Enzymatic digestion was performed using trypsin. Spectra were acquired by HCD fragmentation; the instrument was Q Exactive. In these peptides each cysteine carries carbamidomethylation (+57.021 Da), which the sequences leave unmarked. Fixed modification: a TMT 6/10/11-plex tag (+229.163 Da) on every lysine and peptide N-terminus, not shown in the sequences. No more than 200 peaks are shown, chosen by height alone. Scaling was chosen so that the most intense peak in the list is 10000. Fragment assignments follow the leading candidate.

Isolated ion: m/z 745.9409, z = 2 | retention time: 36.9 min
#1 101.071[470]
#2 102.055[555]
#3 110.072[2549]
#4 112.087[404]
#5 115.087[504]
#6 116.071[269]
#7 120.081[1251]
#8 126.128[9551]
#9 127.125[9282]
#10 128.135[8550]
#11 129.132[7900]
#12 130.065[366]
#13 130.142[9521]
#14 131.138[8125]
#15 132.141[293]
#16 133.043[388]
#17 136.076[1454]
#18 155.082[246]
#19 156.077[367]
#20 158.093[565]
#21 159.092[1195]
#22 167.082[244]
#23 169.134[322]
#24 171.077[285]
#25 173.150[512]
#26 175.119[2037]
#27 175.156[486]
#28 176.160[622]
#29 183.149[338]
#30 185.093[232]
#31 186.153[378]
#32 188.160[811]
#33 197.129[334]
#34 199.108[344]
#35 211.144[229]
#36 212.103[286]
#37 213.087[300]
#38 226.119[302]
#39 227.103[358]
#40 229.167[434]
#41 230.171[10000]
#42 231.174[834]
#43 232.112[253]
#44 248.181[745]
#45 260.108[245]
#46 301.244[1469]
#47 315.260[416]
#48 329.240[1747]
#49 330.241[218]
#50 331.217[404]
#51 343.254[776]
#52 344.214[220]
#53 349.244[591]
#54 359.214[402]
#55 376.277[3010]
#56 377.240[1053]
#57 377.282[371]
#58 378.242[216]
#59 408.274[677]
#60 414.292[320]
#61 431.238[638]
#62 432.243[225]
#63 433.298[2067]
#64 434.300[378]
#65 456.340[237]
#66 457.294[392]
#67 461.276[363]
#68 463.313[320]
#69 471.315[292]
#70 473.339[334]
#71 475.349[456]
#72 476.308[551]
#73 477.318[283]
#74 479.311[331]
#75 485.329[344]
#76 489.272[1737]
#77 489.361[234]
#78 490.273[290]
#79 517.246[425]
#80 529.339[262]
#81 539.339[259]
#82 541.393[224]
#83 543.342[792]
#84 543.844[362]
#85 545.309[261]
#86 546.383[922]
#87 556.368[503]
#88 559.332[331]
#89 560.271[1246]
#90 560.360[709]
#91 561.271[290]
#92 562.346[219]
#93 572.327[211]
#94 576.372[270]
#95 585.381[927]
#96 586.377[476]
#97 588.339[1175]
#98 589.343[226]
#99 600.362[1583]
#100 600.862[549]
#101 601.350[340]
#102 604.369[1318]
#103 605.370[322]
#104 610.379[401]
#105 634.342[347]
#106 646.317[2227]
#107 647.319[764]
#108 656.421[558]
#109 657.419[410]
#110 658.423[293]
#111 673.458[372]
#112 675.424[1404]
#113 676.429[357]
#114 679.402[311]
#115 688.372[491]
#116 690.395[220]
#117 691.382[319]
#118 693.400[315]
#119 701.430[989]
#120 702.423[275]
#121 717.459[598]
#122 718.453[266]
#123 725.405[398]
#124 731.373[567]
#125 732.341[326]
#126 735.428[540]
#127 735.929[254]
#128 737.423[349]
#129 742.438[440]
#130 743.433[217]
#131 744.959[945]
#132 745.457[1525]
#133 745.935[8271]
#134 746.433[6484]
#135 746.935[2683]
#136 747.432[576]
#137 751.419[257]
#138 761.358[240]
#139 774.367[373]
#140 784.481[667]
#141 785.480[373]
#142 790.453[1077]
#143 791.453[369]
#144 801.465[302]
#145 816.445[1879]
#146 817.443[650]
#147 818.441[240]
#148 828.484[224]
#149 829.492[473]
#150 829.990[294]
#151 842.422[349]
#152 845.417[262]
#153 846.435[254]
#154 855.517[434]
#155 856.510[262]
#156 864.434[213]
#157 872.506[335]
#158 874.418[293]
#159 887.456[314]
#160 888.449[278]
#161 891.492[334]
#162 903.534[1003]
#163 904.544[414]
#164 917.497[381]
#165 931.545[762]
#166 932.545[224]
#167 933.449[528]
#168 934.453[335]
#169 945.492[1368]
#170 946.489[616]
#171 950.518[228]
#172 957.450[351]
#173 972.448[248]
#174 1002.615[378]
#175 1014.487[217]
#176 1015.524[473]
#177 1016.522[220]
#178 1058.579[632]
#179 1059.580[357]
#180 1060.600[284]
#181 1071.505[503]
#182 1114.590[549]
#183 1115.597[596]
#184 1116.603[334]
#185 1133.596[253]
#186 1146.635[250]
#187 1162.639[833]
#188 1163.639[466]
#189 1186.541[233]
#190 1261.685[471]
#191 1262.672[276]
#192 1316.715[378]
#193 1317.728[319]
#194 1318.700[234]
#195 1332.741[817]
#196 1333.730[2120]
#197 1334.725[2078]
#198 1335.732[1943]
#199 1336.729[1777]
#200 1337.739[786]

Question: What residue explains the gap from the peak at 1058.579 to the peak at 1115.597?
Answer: Subtraction gives 57.018, which matches the residue mass of glycine (G) (57.021).

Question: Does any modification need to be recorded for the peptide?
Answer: None to report.

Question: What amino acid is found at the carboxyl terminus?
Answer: Lysine (K)

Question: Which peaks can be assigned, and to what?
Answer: y1 +K (376.277); y2 +G (433.298); y3 +I (546.383); y4 +E (675.424); y5 +D (790.453); y6 +I (903.534); y7 +V (1002.615); y8 +C (1162.639); b1 +V (329.240); b2 +C (489.272); b3 +V (588.339); b4 +I (701.430); b5 +D (816.445); b6 +E (945.492); b7 +I (1058.579); b8 +G (1115.597); y4-H2O (657.419); a1 (301.244); a2 (461.276); a6 (917.497); precursor-NH3^2 (737.423); precursor^2 (745.935); immonium E (102.055); immonium C(cam) (133.043); cleaved tag (230.171); tag reporter (126.128); tag reporter (127.125); tag reporter (128.135); tag reporter (129.132); tag reporter (130.142); tag reporter (131.138); tag reporter+i (132.141); cleaved tag+i (231.174); b1+i (330.241); y1+i (377.282); y2+i (434.300); b2+i (490.273); b3+i (589.343); y4-H2O+i (658.423); y4+i (676.429); precursor^2+i (746.433); precursor^2+2i (746.935); precursor^2+3i (747.432); y5+i (791.453); b5+i (817.443); b5+2i (818.441); y6+i (904.544); b6+i (946.489); b7+i (1059.580); b8+i (1116.603); y8+i (1163.639)

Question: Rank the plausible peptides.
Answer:
1) VCVIDEIGK | 0.99

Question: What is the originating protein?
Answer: Cancer-related nucleoside-triphosphatase (NTPCR, Q9BSD7), residues 109 to 117.

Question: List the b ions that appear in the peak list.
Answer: b1, b2, b3, b4, b5, b6, b7 and b8.

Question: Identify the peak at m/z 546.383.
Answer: m/z 546.383 is assigned as y3, that is, the last 3 residues (IGK), charge 1+.

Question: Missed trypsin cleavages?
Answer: It has none.